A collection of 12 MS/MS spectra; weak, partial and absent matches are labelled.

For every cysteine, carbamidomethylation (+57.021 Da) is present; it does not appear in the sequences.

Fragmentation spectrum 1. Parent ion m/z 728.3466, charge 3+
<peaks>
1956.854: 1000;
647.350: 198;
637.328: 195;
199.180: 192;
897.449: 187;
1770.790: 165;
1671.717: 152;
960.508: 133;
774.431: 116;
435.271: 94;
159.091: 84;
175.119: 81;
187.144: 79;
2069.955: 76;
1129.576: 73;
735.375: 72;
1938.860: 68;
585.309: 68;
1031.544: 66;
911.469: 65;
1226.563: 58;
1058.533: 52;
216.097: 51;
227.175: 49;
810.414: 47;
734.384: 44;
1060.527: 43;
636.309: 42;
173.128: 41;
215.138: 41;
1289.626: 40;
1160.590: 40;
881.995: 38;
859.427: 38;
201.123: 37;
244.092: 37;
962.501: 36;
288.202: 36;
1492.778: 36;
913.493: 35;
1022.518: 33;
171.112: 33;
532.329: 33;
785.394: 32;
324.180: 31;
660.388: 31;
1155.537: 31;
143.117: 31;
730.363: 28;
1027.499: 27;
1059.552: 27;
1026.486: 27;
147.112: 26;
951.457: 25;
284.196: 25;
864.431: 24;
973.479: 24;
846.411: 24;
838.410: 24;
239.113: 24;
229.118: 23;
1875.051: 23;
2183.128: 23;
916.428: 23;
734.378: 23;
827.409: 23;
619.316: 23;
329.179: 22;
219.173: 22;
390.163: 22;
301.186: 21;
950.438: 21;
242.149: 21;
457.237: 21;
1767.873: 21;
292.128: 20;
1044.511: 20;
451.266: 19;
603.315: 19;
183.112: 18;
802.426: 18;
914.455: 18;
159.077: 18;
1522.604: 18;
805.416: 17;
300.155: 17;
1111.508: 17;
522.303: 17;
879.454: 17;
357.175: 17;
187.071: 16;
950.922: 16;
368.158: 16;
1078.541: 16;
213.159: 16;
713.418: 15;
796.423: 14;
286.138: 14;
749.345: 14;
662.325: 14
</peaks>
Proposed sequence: LIGEVSSGSGETFSYPDFLR and a sodium ion in place of a proton (+21.982 Da), position not fixed by the fragments, probability 90%
Species: Homo sapiens
Interpreted peaks: [(143.117, "int. IG-CO"), (159.077, "int. GE-CO"), (171.112, "int. IG"), (175.119, "y1"), (187.071, "int. GE"), (199.180, "a2"), (201.123, "int. EV-CO"), (227.175, "b2"), (229.118, "int. EV"), (284.196, "b3"), (286.138, "int. GEV"), (288.202, "y2"), (300.155, "int. IGE"), (324.180, "y5++"), (435.271, "y3"), (647.350, "y5"), (810.414, "y6"), (897.449, "y7"), (1044.511, "y8"), (1671.717, "y15"), (1770.790, "y16"), (1938.860, "y18-H2O"), (1956.854, "y18"), (2069.955, "y19")]

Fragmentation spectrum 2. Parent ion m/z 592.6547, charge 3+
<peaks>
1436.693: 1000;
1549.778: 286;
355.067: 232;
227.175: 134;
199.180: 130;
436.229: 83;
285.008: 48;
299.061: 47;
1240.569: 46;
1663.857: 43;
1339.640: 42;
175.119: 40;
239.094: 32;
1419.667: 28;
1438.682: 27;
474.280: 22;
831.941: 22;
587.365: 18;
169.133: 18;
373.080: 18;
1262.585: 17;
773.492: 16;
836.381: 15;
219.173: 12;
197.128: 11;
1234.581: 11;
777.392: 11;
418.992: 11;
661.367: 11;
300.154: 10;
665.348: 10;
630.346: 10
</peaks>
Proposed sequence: LLIPVAEGMNEIWLR + a sodium ion in place of a proton (+21.982 Da) (site open), probability 90%
Species: Homo sapiens
Interpreted peaks: [(169.133, "int. PV-CO"), (175.119, "y1"), (197.128, "int. PV"), (199.180, "a2"), (227.175, "b2"), (300.154, "int. VAE"), (474.280, "y3"), (587.365, "y4"), (831.941, "y14++"), (1240.569, "y10"), (1339.640, "y11"), (1419.667, "y12-NH3"), (1436.693, "y12"), (1549.778, "y13")]

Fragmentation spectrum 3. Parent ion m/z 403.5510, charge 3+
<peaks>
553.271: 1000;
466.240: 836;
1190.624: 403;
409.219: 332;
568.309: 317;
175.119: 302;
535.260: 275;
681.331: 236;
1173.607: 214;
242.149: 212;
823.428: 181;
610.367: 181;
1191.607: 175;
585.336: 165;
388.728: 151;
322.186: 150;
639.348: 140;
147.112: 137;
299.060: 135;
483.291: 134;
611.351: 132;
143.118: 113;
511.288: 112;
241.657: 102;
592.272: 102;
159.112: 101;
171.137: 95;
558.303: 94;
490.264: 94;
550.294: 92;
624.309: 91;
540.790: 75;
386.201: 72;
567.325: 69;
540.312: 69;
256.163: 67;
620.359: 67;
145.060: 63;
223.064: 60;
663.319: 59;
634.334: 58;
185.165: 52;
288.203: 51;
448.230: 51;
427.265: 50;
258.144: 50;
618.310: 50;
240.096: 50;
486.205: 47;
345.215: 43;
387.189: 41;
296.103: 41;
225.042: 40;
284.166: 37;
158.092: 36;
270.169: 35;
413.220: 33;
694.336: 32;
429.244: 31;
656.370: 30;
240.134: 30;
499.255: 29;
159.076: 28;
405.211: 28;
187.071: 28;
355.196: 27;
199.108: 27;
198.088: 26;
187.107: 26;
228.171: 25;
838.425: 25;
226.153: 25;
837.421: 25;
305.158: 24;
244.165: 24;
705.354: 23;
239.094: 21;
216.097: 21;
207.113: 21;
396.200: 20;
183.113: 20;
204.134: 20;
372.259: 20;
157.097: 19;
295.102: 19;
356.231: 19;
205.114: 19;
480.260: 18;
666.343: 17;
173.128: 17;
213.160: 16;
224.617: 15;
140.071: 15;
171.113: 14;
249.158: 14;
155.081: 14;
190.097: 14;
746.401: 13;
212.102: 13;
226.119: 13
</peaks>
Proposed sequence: QTK[Methyl]GVGASGSFR, probability 90%
Precursor error: +0.2 ppm; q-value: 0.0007; Species: Homo sapiens
Interpreted peaks: [(145.060, "int. SG"), (157.097, "int. GV"), (158.092, "y1-NH3"), (159.076, "int. AS"), (175.119, "y1"), (198.088, "int. GAS-H2O"), (205.114, "y3++"), (212.102, "b2-H2O"), (216.097, "int. GAS"), (224.617, "y4-H2O++"), (226.153, "int. TK[Methyl]-H2O"), (244.165, "int. TK[Methyl]"), (284.166, "b6-H2O++"), (305.158, "y2-NH3"), (322.186, "y2"), (355.196, "b3-NH3"), (356.231, "int. K[Methyl]GVG"), (409.219, "y3"), (429.244, "b4"), (448.230, "y4-H2O"), (466.240, "y4"), (490.264, "y10++"), (511.288, "b5-NH3"), (535.260, "y5-H2O"), (540.790, "y11++"), (553.271, "y5"), (567.325, "b6-H2O"), (568.309, "b6-NH3"), (585.336, "b6"), (624.309, "y6"), (639.348, "b7-NH3"), (656.370, "b7"), (663.319, "y7-H2O"), (681.331, "y7"), (837.421, "y9"), (838.425, "y9 isotope")]

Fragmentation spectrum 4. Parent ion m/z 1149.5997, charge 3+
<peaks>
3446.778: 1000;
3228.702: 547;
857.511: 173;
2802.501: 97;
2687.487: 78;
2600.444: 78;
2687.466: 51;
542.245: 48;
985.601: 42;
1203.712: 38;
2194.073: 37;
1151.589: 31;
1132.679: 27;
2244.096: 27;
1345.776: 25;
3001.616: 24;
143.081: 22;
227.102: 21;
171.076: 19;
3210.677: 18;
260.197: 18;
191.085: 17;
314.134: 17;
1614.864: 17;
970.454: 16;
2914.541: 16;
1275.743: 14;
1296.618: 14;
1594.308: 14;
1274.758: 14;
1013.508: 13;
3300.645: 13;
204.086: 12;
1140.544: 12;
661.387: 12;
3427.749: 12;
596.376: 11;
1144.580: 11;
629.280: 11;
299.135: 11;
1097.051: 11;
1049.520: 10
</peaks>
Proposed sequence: SMPE[Methyl]SLDSPTSGRP[Oxidation]GVTSLTAAAAFKPVGSTGVIK, probability 35%
Interpreted peaks: [(191.085, "a2"), (260.197, "y2"), (661.387, "y7"), (857.511, "y9"), (985.601, "y10"), (1132.679, "y11"), (1203.712, "y12"), (1274.758, "y13"), (1345.776, "y14"), (1594.308, "b33++"), (1614.864, "y33++"), (2244.096, "b23"), (3210.677, "y33-H2O"), (3228.702, "y33"), (3300.645, "b34"), (3446.778, "precursor")]

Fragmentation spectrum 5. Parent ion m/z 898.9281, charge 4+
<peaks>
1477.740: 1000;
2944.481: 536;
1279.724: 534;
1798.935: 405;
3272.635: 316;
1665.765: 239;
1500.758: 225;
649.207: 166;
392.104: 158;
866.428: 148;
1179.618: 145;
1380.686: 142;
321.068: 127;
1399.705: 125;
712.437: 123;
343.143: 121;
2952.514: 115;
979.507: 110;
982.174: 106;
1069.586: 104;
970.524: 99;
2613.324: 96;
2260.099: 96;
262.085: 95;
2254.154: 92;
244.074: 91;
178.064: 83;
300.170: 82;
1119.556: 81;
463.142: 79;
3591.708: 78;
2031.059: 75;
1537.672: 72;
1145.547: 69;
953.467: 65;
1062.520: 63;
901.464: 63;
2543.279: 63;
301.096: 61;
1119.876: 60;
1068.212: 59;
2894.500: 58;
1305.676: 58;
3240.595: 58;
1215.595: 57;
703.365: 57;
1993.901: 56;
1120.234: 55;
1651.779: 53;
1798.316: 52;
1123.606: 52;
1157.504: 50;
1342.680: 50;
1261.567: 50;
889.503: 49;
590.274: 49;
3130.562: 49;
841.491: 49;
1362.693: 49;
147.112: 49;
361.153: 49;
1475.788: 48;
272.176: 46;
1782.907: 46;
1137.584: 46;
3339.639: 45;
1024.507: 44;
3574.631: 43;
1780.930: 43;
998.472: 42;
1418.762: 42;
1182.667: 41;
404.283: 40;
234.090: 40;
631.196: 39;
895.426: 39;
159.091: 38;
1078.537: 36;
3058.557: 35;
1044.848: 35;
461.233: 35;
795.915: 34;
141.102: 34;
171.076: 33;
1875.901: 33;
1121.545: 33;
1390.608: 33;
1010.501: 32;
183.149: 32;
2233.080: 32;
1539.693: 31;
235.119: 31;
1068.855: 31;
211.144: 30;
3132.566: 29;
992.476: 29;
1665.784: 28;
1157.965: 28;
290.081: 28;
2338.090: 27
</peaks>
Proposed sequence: CCAAADPHECYAK[Methyl]VFDEFKPLVEEPQNLIK, probability 15%; alternatively CCAAADPHECYAKVFDEFK[Methyl]PLVEEPQNLIK, probability 15%
The peaks do not settle the modification site.
Interpreted peaks under the best match: [(147.112, "y1"), (321.068, "b2"), (392.104, "b3"), (463.142, "b4"), (631.196, "b6-H2O"), (649.207, "b6"), (712.437, "y6"), (841.491, "y7"), (970.524, "y8"), (982.174, "y24+++"), (1069.586, "y9"), (1157.504, "b19++"), (1182.667, "y10"), (1279.724, "y11"), (1780.930, "y15-H2O"), (1798.935, "y15"), (2944.481, "y24"), (3130.562, "y26"), (3272.635, "y28")]

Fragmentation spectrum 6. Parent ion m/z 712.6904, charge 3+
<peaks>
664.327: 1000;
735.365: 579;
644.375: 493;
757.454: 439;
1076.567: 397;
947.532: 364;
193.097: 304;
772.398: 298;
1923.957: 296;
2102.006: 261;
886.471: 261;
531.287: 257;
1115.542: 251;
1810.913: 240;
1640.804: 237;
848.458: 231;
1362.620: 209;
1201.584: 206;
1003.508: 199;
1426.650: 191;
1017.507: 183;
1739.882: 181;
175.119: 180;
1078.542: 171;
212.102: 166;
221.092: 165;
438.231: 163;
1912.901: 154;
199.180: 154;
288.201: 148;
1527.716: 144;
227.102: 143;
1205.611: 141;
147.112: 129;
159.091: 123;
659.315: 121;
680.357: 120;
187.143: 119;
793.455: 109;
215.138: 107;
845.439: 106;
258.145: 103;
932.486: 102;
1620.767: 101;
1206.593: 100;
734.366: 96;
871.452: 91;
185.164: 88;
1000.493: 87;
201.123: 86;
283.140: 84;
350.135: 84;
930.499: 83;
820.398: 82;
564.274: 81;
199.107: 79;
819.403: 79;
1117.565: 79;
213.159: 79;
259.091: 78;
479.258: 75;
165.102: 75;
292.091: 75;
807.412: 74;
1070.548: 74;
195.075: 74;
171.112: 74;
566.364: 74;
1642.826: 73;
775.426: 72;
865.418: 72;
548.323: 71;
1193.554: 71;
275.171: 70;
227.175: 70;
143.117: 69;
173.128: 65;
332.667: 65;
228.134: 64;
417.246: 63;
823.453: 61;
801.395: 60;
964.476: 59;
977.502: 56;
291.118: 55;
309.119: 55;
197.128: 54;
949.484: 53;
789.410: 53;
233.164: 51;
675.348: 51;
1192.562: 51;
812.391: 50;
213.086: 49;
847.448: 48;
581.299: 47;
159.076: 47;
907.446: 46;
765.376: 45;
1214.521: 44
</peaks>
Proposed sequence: NPNAVLTLVDDNLAPEYQK, carrying a sodium ion in place of a proton (+21.982 Da) at an undetermined site, probability 90%
Species: Homo sapiens
Interpreted peaks: [(147.112, "y1"), (195.075, "b2-NH3"), (212.102, "b2"), (258.145, "y2-NH3"), (275.171, "y2"), (283.140, "int. PNA"), (309.119, "b3-NH3"), (332.667, "y5++"), (438.231, "y3"), (664.327, "y5"), (735.365, "y6"), (812.391, "y14-NH3++"), (823.453, "b8"), (848.458, "y7"), (1214.521, "y10"), (1527.716, "y13"), (1640.804, "y14"), (1739.882, "y15"), (1810.913, "y16")]

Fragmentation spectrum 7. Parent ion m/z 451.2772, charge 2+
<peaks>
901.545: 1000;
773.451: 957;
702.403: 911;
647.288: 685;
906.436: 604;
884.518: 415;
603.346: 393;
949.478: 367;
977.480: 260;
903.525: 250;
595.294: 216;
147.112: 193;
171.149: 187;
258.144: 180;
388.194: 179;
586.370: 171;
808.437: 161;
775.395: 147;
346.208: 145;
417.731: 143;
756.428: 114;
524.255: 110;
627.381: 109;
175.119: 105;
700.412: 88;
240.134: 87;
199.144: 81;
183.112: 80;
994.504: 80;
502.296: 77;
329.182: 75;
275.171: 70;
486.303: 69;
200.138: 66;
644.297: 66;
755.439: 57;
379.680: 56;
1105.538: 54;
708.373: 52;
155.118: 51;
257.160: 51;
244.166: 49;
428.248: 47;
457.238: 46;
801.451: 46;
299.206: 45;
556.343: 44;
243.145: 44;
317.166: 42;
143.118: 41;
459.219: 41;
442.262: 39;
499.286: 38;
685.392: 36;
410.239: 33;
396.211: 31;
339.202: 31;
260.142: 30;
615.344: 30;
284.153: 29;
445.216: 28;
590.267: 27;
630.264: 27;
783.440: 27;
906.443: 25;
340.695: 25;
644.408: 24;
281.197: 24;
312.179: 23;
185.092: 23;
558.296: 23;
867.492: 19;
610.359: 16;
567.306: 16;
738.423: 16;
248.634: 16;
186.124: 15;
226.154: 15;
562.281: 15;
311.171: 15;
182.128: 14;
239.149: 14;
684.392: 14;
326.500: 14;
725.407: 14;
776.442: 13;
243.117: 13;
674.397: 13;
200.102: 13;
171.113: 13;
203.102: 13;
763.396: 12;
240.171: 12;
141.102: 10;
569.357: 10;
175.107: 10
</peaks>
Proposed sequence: KAVTK[Formyl]AQK, probability 80%; alternatively KAVT[Formyl]KAQK, probability 5%
The peaks do not settle the modification site.
Interpreted peaks under the best match: [(147.112, "y1"), (182.128, "b2-H2O"), (183.112, "b2-NH3"), (200.138, "b2"), (257.160, "y2-H2O"), (258.144, "y2-NH3"), (275.171, "y2"), (281.197, "b3-H2O"), (299.206, "b3"), (329.182, "y3-NH3"), (346.208, "y3"), (428.248, "int. AVTK[Formyl]"), (457.238, "int. TK[Formyl]AQ"), (502.296, "y4"), (556.343, "b5"), (603.346, "y5"), (610.359, "b6-NH3"), (627.381, "b6"), (685.392, "y6-NH3"), (755.439, "b7"), (756.428, "y7-NH3"), (773.451, "y7"), (901.545, "precursor")]

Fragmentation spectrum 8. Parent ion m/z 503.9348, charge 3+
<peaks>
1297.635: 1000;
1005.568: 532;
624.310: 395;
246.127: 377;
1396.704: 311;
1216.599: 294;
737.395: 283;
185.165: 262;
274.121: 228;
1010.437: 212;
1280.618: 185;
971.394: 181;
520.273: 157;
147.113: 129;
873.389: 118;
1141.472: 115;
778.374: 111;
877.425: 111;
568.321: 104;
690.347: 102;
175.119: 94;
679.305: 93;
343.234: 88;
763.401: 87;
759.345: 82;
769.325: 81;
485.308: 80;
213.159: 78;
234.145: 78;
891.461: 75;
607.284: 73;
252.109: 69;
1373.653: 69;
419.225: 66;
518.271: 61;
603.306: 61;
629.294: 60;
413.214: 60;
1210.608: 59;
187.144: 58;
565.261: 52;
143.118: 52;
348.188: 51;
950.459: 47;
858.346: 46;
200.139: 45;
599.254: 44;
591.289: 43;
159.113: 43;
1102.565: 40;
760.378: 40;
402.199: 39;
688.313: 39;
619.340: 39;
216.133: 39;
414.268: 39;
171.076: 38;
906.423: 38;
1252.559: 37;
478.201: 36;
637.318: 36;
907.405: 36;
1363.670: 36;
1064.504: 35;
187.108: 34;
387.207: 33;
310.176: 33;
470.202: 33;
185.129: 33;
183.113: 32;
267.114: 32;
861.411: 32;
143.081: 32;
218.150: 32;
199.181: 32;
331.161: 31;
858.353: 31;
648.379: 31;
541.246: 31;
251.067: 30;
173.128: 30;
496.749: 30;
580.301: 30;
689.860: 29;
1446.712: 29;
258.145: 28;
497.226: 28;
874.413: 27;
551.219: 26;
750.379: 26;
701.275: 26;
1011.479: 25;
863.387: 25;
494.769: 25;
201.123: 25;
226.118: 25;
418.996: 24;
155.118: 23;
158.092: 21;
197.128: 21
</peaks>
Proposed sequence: IVSGK[Methyl]DYNVTANSK, probability 65%; alternatively IVSGKD[Methyl]YNVTANSK, probability 10%
The peaks do not settle the modification site.
Interpreted peaks under the best match: [(147.113, "y1"), (185.165, "a2"), (213.159, "b2"), (216.133, "y2-H2O"), (234.145, "y2"), (310.176, "y6++"), (331.161, "y3-NH3"), (348.188, "y3"), (402.199, "y4-NH3"), (419.225, "y4"), (520.273, "y5"), (619.340, "y6"), (690.347, "y13-NH3++"), (891.461, "b8"), (1011.479, "y9"), (1210.608, "y11"), (1280.618, "y12-NH3"), (1297.635, "y12"), (1363.670, "b13"), (1396.704, "y13")]

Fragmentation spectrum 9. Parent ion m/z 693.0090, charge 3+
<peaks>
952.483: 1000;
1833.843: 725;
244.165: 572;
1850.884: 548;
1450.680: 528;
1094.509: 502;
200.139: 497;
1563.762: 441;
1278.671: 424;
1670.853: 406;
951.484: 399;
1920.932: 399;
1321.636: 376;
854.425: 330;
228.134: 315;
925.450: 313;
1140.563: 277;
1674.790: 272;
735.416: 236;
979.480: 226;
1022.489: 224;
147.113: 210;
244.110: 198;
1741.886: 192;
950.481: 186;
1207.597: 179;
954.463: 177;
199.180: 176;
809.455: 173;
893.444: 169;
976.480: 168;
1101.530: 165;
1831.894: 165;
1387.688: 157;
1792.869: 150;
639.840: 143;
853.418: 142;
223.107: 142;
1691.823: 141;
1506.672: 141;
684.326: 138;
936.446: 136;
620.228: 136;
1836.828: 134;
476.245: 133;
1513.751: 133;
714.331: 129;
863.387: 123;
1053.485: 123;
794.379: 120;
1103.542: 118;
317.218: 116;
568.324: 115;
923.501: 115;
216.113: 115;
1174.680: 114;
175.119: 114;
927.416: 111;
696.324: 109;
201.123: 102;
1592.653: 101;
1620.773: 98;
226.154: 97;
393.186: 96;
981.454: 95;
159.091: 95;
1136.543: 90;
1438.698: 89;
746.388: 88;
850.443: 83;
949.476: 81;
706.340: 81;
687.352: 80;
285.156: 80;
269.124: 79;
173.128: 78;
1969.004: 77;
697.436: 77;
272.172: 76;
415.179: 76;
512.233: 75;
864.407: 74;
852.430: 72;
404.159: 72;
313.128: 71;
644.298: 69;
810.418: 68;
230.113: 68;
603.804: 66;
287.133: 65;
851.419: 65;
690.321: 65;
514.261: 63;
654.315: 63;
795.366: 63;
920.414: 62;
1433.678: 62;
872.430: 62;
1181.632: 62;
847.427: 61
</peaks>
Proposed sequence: K[Formyl]AGTQIENIDEDFRDGLK, probability 90%
Precursor error: -3.5 ppm; Species: Homo sapiens
Interpreted peaks: [(147.113, "y1"), (200.139, "a2"), (228.134, "b2"), (230.113, "int. AGT"), (269.124, "int. GTQ-H2O"), (285.156, "b3"), (287.133, "int. GTQ"), (317.218, "y3"), (514.261, "b5"), (735.416, "y6"), (850.443, "y7"), (925.450, "y16++"), (979.480, "y8"), (1094.509, "y9"), (1207.597, "y10"), (1321.636, "y11"), (1450.680, "y12"), (1563.762, "y13"), (1674.790, "y14-NH3"), (1691.823, "y14"), (1792.869, "y15"), (1831.894, "y16-H2O"), (1920.932, "y17")]

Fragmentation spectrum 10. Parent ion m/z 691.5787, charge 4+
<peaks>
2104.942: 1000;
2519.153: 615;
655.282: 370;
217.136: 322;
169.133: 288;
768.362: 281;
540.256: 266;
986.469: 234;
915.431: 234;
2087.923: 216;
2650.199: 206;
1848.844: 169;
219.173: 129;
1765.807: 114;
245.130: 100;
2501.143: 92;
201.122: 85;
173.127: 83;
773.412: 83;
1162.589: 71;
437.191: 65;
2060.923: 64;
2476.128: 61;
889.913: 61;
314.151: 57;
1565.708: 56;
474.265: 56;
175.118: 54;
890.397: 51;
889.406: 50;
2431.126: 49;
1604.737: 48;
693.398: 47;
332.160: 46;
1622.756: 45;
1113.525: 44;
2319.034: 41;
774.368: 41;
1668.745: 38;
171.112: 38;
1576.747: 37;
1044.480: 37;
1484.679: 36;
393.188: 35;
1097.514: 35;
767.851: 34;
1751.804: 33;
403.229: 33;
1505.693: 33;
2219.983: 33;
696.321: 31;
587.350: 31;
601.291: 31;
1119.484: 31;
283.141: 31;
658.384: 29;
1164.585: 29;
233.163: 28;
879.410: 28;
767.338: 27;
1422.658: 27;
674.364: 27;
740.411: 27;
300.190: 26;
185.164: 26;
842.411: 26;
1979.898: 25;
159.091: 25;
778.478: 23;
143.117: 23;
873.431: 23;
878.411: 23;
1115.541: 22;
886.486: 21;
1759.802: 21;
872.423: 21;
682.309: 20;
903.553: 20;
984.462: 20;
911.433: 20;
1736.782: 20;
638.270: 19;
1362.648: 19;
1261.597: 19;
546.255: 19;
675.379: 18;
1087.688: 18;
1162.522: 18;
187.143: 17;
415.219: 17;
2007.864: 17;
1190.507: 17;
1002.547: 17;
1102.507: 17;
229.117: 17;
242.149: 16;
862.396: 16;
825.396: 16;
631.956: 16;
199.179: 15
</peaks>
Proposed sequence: unidentified

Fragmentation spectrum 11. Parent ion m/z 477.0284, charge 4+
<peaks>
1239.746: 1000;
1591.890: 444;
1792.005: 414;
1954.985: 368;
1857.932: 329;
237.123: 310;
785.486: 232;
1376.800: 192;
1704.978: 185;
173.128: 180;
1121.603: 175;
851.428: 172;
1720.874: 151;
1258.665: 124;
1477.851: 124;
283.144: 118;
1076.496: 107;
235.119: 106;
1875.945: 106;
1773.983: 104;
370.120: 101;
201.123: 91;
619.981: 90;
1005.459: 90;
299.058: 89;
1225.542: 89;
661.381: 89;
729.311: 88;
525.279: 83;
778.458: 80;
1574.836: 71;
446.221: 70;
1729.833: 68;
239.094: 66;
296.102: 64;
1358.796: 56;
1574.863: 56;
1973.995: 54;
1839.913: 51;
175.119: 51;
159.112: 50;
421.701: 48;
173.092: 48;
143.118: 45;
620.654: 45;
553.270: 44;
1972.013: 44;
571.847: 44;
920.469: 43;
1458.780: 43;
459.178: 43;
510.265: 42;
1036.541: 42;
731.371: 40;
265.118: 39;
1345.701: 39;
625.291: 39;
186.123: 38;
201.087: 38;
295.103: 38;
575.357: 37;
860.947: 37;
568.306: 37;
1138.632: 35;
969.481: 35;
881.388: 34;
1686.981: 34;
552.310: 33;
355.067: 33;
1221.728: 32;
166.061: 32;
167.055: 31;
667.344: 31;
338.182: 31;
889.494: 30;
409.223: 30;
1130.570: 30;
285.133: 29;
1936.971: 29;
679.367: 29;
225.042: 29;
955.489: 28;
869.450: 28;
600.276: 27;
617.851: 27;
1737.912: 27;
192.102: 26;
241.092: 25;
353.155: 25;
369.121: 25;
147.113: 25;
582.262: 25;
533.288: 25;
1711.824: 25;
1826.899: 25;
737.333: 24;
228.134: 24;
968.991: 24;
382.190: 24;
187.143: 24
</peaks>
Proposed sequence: LSINTHPSQK[Methyl]PLSITVR, probability 85%
Precursor error: +0.1 ppm; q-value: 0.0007; Species: Homo sapiens
Interpreted peaks: [(173.128, "a2"), (175.119, "y1"), (201.123, "b2"), (353.155, "int. NTH"), (552.310, "int. PSQK[Methyl]P"), (571.847, "y10++"), (785.486, "y7"), (1221.728, "y11-H2O"), (1239.746, "y11"), (1358.796, "y12-H2O"), (1376.800, "y12"), (1477.851, "y13"), (1574.863, "y14-NH3"), (1591.890, "y14"), (1704.978, "y15"), (1773.983, "y16-H2O"), (1792.005, "y16")]

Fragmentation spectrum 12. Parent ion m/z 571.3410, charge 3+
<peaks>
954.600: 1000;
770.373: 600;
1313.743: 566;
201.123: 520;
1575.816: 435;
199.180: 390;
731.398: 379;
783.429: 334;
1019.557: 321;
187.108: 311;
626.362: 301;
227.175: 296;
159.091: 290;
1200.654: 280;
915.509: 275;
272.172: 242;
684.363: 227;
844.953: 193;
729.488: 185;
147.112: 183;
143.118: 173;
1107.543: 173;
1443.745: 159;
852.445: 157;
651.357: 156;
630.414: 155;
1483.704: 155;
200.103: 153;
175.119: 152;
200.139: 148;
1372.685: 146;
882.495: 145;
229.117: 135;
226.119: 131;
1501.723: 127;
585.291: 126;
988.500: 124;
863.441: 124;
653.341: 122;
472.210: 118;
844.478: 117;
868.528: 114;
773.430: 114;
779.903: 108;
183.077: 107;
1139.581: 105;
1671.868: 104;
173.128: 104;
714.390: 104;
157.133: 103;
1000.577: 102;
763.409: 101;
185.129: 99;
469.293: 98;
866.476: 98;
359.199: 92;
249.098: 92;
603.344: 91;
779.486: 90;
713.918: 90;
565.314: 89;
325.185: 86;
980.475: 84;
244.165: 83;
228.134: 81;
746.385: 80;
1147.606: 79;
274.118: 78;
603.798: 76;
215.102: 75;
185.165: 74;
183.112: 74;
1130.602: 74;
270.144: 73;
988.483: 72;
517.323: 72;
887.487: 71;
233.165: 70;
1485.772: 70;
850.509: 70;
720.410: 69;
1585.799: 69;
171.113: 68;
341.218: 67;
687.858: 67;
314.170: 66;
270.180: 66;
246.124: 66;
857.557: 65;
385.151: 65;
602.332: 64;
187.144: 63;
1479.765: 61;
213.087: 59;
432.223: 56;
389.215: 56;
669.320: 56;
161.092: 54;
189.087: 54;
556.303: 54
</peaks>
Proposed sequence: ALAK[Methyl]QVATALQNLQTK, probability 30%
Interpreted peaks: [(147.112, "y1"), (157.133, "a2"), (185.129, "b2"), (359.199, "y3-NH3"), (603.344, "y5"), (714.390, "y6-NH3"), (720.410, "y13-NH3++"), (731.398, "y6"), (779.486, "b8-H2O"), (844.478, "y7"), (850.509, "b9-H2O"), (868.528, "b9"), (915.509, "y8")]

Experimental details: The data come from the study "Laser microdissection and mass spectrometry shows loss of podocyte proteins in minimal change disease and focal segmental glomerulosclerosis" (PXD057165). The material is from Homo sapiens. Cleaved with trypsin. Recorded on Q Exactive.